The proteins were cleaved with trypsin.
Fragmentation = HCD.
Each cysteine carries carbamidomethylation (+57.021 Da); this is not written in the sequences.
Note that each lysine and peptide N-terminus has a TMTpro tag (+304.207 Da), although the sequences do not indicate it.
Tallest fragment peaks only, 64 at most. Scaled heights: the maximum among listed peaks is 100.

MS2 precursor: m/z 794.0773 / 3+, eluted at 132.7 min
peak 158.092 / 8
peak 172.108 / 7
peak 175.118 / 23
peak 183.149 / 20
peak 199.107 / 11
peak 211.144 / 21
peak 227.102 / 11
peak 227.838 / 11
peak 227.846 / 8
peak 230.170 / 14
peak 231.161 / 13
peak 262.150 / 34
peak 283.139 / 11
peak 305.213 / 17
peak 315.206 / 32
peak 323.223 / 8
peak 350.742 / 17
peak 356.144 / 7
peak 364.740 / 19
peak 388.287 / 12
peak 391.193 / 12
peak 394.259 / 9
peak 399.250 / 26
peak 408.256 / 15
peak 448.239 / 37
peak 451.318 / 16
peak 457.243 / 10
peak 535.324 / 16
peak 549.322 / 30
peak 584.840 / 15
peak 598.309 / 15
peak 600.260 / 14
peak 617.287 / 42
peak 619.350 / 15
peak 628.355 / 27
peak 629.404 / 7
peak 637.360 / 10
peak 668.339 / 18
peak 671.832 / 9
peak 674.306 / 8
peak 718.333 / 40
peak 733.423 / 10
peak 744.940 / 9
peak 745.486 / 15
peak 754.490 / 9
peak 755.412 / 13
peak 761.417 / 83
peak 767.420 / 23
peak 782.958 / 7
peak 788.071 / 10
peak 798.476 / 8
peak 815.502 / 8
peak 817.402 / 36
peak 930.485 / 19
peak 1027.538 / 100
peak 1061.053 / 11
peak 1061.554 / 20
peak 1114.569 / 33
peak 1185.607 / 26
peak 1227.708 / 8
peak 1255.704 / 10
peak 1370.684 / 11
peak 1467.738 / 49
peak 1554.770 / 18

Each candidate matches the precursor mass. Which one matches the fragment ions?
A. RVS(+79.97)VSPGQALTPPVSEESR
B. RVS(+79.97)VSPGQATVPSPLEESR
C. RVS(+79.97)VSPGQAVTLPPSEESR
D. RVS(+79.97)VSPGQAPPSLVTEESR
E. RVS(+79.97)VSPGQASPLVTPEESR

It is E, RVS(+79.97)VSPGQASPLVTPEESR.

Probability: 98%
What each peak is:
- y1-NH3, 158.092
- y1, 175.118
- internal-PL-CO, 183.149
- internal-TP, 199.107
- internal-PL, 211.144
- internal-PE, 227.102
- b1 2+, 231.161
- y2, 262.150
- internal-PGQ, 283.139
- tag ion, 305.213
- b3-H3PO4 2+, 315.206
- internal-PEE, 356.144
- b4-H3PO4 2+, 364.740
- y3, 391.193
- b5-H3PO4 2+, 408.256
- b5-H2O 2+, 448.239
- b5 2+, 457.243
- b8-H3PO4 2+, 549.322
- b9-H3PO4 2+, 584.840
- b8 2+, 598.309
- y5-NH3, 600.260
- y5, 617.287
- b10-H3PO4 2+, 628.355
- b3-H3PO4, 629.404
- b10-H2O 2+, 668.339
- y6, 718.333
- b12-H3PO4 2+, 733.423
- p-H3PO4 3+, 761.417
- b13-H3PO4 2+, 782.958
- p-H2O 3+, 788.071
- b5-H3PO4, 815.502
- y7, 817.402
- y8, 930.485
- y9, 1027.538
- y10, 1114.569
- y11, 1185.607
- b10-H3PO4, 1255.704
- y13, 1370.684
- y14, 1467.738
- y15, 1554.770